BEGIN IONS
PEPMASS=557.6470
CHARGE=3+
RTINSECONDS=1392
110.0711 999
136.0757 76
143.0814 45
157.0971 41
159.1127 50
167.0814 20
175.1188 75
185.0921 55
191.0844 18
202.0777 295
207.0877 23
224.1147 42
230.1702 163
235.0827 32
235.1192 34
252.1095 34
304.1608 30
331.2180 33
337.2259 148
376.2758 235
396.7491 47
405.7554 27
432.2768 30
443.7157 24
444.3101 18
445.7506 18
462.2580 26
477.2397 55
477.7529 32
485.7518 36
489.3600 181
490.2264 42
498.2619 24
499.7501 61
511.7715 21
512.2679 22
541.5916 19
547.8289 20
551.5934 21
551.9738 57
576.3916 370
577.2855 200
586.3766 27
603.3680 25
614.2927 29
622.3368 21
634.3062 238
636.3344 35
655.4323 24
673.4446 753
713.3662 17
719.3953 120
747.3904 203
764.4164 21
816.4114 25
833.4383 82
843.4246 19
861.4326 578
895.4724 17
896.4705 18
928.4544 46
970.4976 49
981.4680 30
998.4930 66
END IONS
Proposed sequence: (tmt)-TMDGINHPSIK(tmt)
Match confidence: 99%
Elemental formula: C67[13C]8H125N17[15N]2O21S
Calculated mass: 1669.9227 Da
Intensity explained: 79%
Order not shown by the fragments: none
Assigned peaks: 376.28: y1; 489.36: y2; 576.39: y3; 673.44: y4; 337.23: y4(2+); 405.76: y5(2+); 547.83: y8(2+); 331.22: b1; 462.26: b2; 577.29: b3; 634.31: b4; 747.39: b5; 861.43: b6; 998.49: b7; 499.75: b7(2+); 655.43: y4-18; 396.75: y5-18(2+); 843.42: b6-18; 981.47: b7-17; 719.40: a5; 833.44: a6; 970.50: a7; 551.97: precursor-17(3+); 157.10: internal PS-28; 167.08: internal PS-18; 185.09: internal PS; 224.11: internal NH-28; 235.12: internal HP; 252.11: internal NH; 110.07: imm. H; 230.17: whole tag

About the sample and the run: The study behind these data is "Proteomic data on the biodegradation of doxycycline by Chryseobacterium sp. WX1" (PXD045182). The sample was prepared from Chryseobacterium sp. P567. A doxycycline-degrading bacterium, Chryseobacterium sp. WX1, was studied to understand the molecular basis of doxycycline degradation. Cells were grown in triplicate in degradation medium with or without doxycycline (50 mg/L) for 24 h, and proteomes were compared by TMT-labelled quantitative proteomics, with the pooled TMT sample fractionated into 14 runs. Proteins were subjected to digestion with trypsin. Note that the data were acquired on Orbitrap Exploris 480 with HCD fragmentation.